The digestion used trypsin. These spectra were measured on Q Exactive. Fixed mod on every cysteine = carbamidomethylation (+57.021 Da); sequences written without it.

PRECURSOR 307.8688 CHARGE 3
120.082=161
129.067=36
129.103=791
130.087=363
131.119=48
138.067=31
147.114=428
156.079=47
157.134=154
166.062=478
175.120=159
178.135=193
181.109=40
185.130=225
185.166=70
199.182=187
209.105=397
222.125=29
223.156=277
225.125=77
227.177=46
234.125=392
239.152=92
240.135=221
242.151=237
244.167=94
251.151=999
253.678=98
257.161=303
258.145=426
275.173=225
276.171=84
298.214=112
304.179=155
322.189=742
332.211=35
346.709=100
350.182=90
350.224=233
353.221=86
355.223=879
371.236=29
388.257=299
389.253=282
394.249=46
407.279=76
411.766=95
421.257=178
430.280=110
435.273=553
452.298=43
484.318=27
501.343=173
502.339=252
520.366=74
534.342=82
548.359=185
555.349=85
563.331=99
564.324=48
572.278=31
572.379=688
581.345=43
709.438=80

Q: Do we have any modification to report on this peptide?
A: None to report.

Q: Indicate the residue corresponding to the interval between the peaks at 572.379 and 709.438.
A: The residue matching the gap of 137.059 is histidine (H), residue mass 137.059.

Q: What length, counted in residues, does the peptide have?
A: The peptide has 8 residues.

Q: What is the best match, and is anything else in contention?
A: VLHALLQK (0.99)

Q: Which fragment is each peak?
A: y1-H2O at 129.103, y1-NH3 at 130.087, y1 at 147.114, a2 at 185.166, y2-H2O at 257.161, y2-NH3 at 258.145, y2 at 275.173, int(ALL) at 298.214, int(LHA) at 322.189, b3-H2O at 332.211, y6-NH3 2+ at 346.709, b3 at 350.224, y6 2+ at 355.223, y3 at 388.257, y7 2+ at 411.766, b4 at 421.257, int(LHAL) at 435.273, y4-NH3 at 484.318, y4 at 501.343, b5 at 534.342, y5-NH3 at 555.349, y5 at 572.379, y6 at 709.438

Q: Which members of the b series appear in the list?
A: b3, b4 and b5.

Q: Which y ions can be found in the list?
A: y1, y2, y3, y4, y5, y6 and y7.

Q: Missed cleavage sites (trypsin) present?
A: Count: 0.

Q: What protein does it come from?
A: Uroporphyrinogen decarboxylase 2, chloroplastic (HEME2, O22886), residues 224 to 231; number of other genes with the same peptide: 3.